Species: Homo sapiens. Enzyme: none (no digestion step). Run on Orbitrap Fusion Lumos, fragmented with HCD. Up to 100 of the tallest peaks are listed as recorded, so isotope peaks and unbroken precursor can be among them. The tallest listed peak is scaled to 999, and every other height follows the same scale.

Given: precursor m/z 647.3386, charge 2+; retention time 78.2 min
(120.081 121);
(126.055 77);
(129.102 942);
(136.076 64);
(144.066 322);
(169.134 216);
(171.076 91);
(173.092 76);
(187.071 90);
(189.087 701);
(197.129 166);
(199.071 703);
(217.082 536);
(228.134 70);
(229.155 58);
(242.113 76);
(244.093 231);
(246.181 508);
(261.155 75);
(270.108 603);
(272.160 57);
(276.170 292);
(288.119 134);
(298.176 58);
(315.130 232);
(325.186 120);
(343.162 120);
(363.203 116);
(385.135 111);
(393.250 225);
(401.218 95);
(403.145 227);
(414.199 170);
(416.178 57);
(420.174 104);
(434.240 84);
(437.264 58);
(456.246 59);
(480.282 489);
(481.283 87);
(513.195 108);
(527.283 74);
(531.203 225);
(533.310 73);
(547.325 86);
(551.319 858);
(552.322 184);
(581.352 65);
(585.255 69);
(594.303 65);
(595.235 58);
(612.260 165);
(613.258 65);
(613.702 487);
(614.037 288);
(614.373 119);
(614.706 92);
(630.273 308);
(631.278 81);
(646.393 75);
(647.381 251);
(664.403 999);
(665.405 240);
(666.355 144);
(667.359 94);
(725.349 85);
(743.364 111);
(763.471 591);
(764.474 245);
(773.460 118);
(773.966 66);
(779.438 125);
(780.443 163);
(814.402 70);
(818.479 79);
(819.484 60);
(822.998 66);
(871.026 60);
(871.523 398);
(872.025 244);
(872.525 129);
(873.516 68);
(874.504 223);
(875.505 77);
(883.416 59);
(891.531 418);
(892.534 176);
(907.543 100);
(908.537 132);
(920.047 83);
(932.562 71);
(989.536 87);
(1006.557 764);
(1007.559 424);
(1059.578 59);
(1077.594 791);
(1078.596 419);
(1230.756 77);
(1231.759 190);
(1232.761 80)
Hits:
  DTADQVIASFKV: very strong, 99%
Modifications: none
Formula: C57H92N14O20
Calculated monoisotopic mass: 1292.6612 Da
Matched intensity: 68%
Protein match: Alpha-actinin-4 (ACTN4, O43707)
Protein's organism: Homo sapiens
Stretches of unproven order: D1-T2, K11-V12
Peak assignments: 664.403 (y6), 551.319 (y5), 1077.594 (y10), 1006.557 (y9), 199.071 (b2-H2O), 189.087 (a2), 270.108 (b3-H2O), 763.471 (y7), 217.082 (b2), 246.181 (y2), 480.282 (y4), 1007.559 (y9 13C), 1078.596 (y10 13C), 891.531 (y8), 630.273 (b6), 276.170 (internal FK), 764.474 (y7 13C), 665.405 (y6 13C), 315.130 (internal ADQ), 244.093 (internal DQ), 403.145 (b4), 393.250 (y3), 531.203 (b5), 874.504 (y8-NH3), 552.322 (y5 13C), 892.534 (y8 13C), 414.199 (internal ADQV), 612.260 (b6-H2O), 288.119 (b3), 120.081 (imm(F)), 343.162 (internal DQV), 363.203 (internal SFK), 743.364 (b7), 385.135 (b4-H2O), 513.195 (b5-H2O), 187.071 (internal AD), 481.283 (y4 13C), 989.536 (y9-NH3), 725.349 (b7-H2O), 434.240 (internal ASFK), 631.278 (b6 13C), 875.505 (y8-NH3 13C), 173.092 (internal TA), 533.310 (y5-H2O), 228.134 (internal QV), 814.402 (b8), 873.516 (y8-H2O), 613.258 (b6-H2O 13C), 456.246 (internal DQVI), 1059.578 (y10-H2O), 883.416 (b9-H2O), 229.155 (y2-NH3), 437.264 (y8-H2O++), 272.160 (internal IAS), 416.178 (internal TADQ)